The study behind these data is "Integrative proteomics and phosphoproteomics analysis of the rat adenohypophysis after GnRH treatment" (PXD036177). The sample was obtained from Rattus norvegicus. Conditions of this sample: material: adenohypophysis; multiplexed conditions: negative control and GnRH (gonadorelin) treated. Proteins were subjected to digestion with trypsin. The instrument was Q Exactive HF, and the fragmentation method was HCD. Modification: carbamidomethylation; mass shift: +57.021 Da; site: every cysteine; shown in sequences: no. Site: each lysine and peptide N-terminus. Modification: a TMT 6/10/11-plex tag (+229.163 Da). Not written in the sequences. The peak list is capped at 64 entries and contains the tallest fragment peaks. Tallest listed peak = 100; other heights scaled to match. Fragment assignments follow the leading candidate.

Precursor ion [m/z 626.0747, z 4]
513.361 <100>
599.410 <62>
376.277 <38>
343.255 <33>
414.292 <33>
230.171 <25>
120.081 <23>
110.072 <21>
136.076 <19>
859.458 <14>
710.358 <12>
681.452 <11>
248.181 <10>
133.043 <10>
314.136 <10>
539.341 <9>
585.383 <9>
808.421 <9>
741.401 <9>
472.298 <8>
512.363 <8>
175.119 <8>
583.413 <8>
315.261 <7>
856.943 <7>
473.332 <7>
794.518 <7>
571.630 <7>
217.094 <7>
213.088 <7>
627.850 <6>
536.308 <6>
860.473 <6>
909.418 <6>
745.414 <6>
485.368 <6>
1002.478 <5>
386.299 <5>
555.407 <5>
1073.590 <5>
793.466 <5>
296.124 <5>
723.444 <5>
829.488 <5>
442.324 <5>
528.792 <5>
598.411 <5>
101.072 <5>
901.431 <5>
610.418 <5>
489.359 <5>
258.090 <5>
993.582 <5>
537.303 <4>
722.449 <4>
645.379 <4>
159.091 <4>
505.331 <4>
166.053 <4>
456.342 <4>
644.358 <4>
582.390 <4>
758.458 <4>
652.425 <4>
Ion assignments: [(376.277, "y1"), (539.341, "y2"), (741.401, "y4"), (901.431, "y5"), (1002.478, "y6"), (343.255, "b1"), (472.298, "b2"), (585.383, "b3"), (745.414, "b4"), (859.458, "b5"), (1073.590, "b7"), (315.261, "a1"), (296.124, "int(TPD-H2O)"), (314.136, "int(TPD)"), (133.043, "immonium C(cam)"), (136.076, "immonium Y"), (230.171, "intact tag")]
Sequence: LEICNLTPDTLTCDSYK
Est. probability: 0.99
Molecular formula: C102[13C]8H179N23[15N]2O36S2 | Calculated monoisotopic mass: 2500.2595 Da | Precursor mass error: +4.1 ppm | Matched intensity: 31% | Cleavages seen: 11 of 16 | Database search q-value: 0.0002 | From protein: Calpain-2 catalytic subunit (Capn2, Q07009) | Protein positions: 338-354 | Organism: Rattus norvegicus | Residues the ladder does not order: L6-T7, P8-L11, D14-S15